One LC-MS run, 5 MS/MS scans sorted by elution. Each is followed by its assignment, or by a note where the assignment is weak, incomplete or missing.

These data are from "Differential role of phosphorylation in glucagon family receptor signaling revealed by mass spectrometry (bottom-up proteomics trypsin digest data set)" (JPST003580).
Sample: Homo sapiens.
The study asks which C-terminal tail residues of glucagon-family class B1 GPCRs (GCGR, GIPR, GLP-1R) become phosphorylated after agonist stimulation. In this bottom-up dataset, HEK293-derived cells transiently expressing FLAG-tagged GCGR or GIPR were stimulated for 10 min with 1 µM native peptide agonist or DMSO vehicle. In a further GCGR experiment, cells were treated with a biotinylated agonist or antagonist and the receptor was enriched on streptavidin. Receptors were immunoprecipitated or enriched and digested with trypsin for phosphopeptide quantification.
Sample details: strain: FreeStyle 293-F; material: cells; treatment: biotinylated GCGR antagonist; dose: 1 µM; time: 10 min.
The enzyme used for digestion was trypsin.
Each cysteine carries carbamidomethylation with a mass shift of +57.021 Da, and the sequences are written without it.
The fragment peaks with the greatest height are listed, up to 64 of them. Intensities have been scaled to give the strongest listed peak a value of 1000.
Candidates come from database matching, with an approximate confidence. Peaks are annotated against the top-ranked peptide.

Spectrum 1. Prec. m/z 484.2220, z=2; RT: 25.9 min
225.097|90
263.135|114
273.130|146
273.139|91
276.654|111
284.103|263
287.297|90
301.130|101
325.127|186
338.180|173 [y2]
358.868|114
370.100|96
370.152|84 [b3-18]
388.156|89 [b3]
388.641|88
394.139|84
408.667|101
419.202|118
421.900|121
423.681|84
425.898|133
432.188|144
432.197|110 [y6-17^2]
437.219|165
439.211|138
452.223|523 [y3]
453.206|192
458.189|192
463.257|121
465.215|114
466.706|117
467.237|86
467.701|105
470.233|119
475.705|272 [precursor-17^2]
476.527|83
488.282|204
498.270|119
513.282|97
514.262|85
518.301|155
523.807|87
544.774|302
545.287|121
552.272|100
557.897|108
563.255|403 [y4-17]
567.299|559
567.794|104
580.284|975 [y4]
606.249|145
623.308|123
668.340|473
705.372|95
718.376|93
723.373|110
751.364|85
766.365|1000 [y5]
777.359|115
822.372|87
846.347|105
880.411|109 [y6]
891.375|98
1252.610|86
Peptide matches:
1) SNWQNYR: almost certain
Mods: none
Formula: C42H58N14O13
Intensity explained: 34%
Protein's organism: Homo sapiens

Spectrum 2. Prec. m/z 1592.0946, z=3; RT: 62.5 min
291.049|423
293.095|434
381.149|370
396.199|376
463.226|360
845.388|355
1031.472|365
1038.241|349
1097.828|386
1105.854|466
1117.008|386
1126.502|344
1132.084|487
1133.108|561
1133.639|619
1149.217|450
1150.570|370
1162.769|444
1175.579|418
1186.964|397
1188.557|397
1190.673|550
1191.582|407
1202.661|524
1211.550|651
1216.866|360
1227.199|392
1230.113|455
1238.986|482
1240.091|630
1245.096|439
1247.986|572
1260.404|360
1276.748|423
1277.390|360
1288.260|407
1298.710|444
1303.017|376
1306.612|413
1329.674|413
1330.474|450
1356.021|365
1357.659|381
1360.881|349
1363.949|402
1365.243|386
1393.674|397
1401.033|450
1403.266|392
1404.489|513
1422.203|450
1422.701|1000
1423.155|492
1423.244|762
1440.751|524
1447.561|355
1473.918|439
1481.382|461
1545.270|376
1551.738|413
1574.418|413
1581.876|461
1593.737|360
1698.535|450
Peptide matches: unknown

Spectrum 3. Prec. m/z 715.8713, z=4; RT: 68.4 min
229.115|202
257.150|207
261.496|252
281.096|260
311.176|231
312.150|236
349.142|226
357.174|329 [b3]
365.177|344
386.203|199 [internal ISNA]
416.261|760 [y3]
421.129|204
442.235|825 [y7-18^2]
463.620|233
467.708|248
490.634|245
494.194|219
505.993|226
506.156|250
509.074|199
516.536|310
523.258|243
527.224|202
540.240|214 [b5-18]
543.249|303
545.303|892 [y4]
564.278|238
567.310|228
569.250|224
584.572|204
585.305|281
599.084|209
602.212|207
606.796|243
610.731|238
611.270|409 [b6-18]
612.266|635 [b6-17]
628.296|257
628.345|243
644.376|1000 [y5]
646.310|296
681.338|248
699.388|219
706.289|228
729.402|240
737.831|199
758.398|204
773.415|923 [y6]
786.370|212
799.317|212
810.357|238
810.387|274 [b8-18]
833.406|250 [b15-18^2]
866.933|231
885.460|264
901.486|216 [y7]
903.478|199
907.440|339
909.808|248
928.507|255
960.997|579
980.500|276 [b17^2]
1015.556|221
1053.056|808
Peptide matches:
1) ENISNAQALLEYHLSYLQEVEQLR: highly likely
Mods: none
Formula: C126H198N34O42
Intensity explained: 36%
Protein's organism: Homo sapiens

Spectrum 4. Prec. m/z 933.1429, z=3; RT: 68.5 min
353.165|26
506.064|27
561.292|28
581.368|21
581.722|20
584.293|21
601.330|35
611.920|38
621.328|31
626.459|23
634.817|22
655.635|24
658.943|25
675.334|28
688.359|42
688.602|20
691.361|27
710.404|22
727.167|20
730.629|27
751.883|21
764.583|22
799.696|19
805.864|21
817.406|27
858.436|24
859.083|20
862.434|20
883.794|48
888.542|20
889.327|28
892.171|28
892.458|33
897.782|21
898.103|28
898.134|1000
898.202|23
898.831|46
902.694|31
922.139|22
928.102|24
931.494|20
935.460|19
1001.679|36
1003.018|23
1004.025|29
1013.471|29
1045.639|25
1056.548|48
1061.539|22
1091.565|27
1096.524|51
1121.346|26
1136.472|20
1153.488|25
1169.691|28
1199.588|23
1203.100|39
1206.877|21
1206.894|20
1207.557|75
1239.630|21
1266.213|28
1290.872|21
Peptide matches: not identified

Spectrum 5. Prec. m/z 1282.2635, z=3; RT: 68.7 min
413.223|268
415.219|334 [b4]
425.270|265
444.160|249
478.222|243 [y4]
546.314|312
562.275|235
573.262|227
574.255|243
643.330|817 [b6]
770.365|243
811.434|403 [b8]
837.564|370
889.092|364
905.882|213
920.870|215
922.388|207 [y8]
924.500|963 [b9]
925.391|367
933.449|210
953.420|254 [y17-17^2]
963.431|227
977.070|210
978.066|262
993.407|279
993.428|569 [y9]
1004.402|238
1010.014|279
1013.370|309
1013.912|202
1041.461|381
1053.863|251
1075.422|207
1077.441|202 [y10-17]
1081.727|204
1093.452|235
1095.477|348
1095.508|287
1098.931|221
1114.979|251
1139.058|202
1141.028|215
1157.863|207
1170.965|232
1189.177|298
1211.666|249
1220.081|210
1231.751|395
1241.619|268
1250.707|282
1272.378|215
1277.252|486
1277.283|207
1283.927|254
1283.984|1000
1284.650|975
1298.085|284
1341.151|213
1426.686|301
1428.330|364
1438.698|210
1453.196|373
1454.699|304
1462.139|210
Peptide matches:
1) VTDVLDPALGPSDEELLASLDENDELTANNDTSSER: about even